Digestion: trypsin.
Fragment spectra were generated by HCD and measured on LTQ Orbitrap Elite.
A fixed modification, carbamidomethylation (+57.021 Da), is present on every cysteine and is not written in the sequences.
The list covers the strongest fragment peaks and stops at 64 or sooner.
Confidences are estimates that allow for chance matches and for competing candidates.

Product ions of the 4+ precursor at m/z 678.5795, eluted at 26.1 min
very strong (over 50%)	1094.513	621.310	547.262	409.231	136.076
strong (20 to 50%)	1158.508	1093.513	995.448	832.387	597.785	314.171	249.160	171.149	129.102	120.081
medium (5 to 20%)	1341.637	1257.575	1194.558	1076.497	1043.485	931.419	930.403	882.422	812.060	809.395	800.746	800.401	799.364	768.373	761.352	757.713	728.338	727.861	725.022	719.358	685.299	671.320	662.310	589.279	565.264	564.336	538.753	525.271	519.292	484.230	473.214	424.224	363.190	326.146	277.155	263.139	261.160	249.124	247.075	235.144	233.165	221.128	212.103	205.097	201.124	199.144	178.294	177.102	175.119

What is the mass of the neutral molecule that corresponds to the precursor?
Take the m/z, subtract 1.00728, multiply what remains by 4, and you get 2710.289 Da.

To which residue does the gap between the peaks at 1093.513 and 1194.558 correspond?
The gap comes to 101.045. The residue that fits is threonine (T), residue mass 101.048.

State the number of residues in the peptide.
The peptide is 23 residues long.

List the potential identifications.
MDETKGVAYVYLFTPNNFPDPHR
Chance of being right: 99%
Next best: nothing close

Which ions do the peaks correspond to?
409.231 (y3), 136.076 (immonium Y), 547.262 (y9 2+), 621.310 (y5), 1094.513 (b10), 1093.513 (y9), 995.448 (b9), 120.081 (immonium F), 597.785 (y10 2+), 249.160 (int(YL-CO)), 832.387 (b8), 1257.575 (b11), 175.119 (y1), 768.373 (y6), 277.155 (int(YL)), 326.146 (int(PNN)), 261.160 (int(LF)), 212.103 (int(PN)), 671.320 (y11 2+), 882.422 (y7), 249.124 (int(FT)), 473.214 (int(PNNF)), 1076.497 (b10-H2O), 809.395 (y13 2+), 685.299 (int(PNNFPD)), 538.753 (b10-H2O 2+), 233.165 (int(LF-CO)), 727.861 (y12 2+), 235.144 (int(YV-CO)), 1194.558 (y10), 589.279 (y10-NH3 2+), 263.139 (int(YV)), 247.075 (b2), 761.352 (b7), 221.128 (int(FT-CO)), 662.310 (y11-H2O 2+), 1341.637 (y11), 525.271 (int(YLFT)), 424.224 (int(YLF))
Likely also present: VVDLMAYMASKE (2+, m/z 678.83): 199.144 (b2), 314.171 (b3), 363.190 (y3), 565.264 (y5), 799.364 (y7), 930.403 (y8), 1043.485 (y9)